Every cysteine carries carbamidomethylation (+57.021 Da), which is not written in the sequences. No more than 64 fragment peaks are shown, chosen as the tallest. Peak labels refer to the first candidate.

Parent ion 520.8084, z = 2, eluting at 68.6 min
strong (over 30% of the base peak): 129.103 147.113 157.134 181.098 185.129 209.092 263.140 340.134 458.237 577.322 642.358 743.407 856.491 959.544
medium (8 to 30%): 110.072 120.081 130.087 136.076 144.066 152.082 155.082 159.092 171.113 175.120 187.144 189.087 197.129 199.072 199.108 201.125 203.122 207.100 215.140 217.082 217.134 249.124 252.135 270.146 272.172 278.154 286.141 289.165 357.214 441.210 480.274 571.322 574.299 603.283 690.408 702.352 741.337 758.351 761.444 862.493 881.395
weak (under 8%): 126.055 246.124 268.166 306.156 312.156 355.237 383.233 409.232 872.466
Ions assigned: 175.120 = y1, 458.237 = y4, 571.322 = y5, 642.358 = y6, 743.407 = y7, 856.491 = y8, 185.129 = b2, 441.210 = y4-NH3, 157.134 = a2, 268.166 = internal-LGP
Peptide: AIITALGPER (very strong)
Formula: C46H81N13O14
Calculated mass: 1039.6026 Da
Precursor mass error: -0.3 ppm
Intensity explained: 26%
Bonds covered: 6 of 9
Protein match: TOG domain-containing protein (A0A8R2LZP2)

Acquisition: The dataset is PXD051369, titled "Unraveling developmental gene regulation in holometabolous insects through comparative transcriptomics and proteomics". The material is from Bombyx mori. Experimental condition: material: whole animal; time: pupa, day 3 post-pupation; stage: pupa. Digest: trypsin. The instrument was Orbitrap Exploris 480, and the fragmentation method was HCD.